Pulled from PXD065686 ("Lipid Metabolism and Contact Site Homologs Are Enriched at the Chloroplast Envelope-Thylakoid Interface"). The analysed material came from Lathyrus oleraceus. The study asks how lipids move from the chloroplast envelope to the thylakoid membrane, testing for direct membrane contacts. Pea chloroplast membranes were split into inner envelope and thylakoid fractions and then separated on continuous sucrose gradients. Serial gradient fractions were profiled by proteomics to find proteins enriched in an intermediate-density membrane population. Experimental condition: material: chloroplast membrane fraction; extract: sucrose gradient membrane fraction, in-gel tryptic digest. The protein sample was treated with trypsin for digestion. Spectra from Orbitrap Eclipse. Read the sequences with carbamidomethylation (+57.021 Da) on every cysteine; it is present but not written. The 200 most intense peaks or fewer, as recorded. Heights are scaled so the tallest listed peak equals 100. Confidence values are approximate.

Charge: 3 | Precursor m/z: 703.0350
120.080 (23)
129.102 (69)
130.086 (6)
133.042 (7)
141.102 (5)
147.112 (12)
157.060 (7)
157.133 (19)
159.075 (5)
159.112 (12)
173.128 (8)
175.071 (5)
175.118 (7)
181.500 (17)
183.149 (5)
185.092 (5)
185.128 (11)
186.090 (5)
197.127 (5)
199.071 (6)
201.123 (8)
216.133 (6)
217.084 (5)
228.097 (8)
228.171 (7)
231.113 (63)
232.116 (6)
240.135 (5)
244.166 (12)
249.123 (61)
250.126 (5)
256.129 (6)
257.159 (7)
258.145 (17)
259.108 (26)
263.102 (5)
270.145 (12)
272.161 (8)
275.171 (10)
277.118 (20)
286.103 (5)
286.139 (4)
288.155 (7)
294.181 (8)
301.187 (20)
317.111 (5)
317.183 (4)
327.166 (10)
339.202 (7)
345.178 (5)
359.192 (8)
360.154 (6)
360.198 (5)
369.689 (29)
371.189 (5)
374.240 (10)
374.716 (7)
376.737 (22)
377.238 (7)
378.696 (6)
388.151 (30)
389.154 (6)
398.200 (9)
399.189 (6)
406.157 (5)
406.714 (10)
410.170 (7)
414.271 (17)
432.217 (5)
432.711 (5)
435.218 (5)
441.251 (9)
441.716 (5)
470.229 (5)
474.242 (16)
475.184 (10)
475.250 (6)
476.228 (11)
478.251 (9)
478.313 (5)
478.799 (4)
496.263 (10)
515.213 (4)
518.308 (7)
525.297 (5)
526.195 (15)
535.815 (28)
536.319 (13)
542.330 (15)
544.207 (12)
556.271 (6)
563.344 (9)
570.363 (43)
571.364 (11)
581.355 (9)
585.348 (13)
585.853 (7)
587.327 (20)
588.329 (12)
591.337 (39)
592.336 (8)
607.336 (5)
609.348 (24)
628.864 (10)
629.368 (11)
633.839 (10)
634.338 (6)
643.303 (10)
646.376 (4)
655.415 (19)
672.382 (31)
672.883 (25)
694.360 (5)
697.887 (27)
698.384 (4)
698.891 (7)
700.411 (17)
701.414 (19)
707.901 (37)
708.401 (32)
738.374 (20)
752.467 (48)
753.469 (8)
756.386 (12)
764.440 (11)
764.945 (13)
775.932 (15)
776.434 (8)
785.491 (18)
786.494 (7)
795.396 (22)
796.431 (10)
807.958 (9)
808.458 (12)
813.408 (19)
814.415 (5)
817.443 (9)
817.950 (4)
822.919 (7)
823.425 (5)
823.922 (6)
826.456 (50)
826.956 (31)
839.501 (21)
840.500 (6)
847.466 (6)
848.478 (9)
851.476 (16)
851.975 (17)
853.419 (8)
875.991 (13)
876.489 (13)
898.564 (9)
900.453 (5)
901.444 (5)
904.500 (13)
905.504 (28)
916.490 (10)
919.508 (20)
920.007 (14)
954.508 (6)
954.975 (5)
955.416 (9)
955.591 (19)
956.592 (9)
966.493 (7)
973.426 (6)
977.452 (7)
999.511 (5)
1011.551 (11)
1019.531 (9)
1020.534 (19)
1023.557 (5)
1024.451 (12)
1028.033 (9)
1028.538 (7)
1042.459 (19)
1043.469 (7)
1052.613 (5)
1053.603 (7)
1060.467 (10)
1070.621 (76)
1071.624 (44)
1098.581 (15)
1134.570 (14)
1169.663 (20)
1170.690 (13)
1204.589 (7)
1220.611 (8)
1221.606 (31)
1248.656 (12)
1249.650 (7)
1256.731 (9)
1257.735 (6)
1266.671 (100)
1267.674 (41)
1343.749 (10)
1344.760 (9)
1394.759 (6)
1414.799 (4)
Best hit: EFESSLASSVN[+0.9840]GLSKPVVQK
Chance of being right: 99%
Chemical formula: C92H151N23O33
Calculated monoisotopic mass: 2106.0845 Da
Mass error: -0.6 ppm
Matched intensity: 35%
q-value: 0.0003
Taxon: Pisum sativum
Neutral mass: 2106.083 Da
Order not fixed by the main ion series: E1-F2, S14-K15, P16-V17
Assignments: y10 = 1070.621, y1-H2O = 129.102, a2 = 249.123, y10 M+1 = 1071.624, y5 = 570.363, y14²⁺ = 707.901, y14²⁺ M+1 = 708.401, y13²⁺ = 672.382, b3-H2O = 388.151, y10²⁺ = 535.815, b2-H2O = 259.108, y13²⁺ M+1 = 672.883, imm F = 120.080, b2 = 277.118, y9 = 955.591, y7 = 785.491, y17²⁺ M+1 = 851.975, y2-NH3 = 258.145, y17²⁺ = 851.476, y10²⁺ M+1 = 536.319, y11²⁺ = 585.348, y15²⁺ M+1 = 764.945, y16²⁺ M+1 = 808.458, y1 = 147.112, int. SSL-H2O = 270.145, y15²⁺ = 764.440, y5 M+1 = 571.364, y12²⁺ M+1 = 629.368, y3 = 374.240, y12²⁺ = 628.864, y13 = 1343.749, b4-H2O = 475.184, y2 = 275.171, y12 = 1256.731, y9 M+1 = 956.592, y16²⁺ = 807.958, y13 M+1 = 1344.760, y8 = 898.564, int. SLA = 272.161, int. SSLA = 359.192, y2-H2O = 257.159, y11²⁺ M+1 = 585.853, int. SSL = 288.155, y7 M+1 = 786.494, y10-NH3 = 1053.603, y12 M+1 = 1257.735, y1-NH3 = 130.086, b3-H2O M+1 = 389.154, y10-H2O = 1052.613, int. ASSV = 345.178, a2 M+1 = 250.126, b3 = 406.157, y14 = 1414.799, int. N[+0.9840]GL = 286.139